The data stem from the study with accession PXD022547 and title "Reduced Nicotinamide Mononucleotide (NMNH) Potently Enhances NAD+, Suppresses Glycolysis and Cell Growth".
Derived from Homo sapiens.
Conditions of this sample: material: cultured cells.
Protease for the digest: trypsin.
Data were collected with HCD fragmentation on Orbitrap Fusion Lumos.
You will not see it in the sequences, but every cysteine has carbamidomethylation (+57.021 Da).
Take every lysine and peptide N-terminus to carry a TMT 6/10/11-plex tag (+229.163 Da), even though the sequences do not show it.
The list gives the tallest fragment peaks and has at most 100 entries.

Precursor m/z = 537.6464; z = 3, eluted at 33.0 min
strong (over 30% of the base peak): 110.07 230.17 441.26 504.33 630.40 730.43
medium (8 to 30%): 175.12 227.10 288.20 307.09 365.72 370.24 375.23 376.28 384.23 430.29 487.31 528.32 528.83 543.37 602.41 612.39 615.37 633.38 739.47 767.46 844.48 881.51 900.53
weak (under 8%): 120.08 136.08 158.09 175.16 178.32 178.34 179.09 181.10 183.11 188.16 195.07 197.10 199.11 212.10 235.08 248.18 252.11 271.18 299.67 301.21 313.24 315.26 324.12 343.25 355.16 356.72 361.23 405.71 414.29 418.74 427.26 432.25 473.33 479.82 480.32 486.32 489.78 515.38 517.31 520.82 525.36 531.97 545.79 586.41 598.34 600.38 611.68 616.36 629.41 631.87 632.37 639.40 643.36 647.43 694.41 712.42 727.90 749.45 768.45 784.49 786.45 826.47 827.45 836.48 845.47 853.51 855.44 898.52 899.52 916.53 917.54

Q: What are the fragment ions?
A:
110.07 → immonium H
199.11 → int PE-CO
212.10 → int NP
227.10 → int PE
230.17 → intact tag
252.11 → int HN
315.26 → a1
343.25 → b1
355.16 → int PEQ
356.72 → y4-H2O^2
365.72 → y4^2
375.23 → b5-H2O^2
376.28 → y1
384.23 → b5^2
430.29 → b2
432.25 → b6-H2O^2
441.26 → b6^2
486.32 → y2-H2O
487.31 → y2-NH3
489.78 → b7^2
504.33 → y2
515.38 → a3
525.36 → b3-H2O
531.97 → precursor-NH3^3
543.37 → b3
545.79 → b8-NH3^2
602.41 → a4
612.39 → b4-H2O
615.37 → y3-H2O
630.40 → b4
633.38 → y3
712.42 → y4-H2O
730.43 → y4
739.47 → a5
749.45 → b5-H2O
767.46 → b5
826.47 → y5-H2O
844.48 → y5
853.51 → a6
881.51 → b6

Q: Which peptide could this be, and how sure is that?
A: LSLSHNPEQK
Posterior probability: 0.99

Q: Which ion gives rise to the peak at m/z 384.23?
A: You are looking at b5^2 at m/z 384.23, which corresponds to the first 5 residues (LSLSH), charge 2+.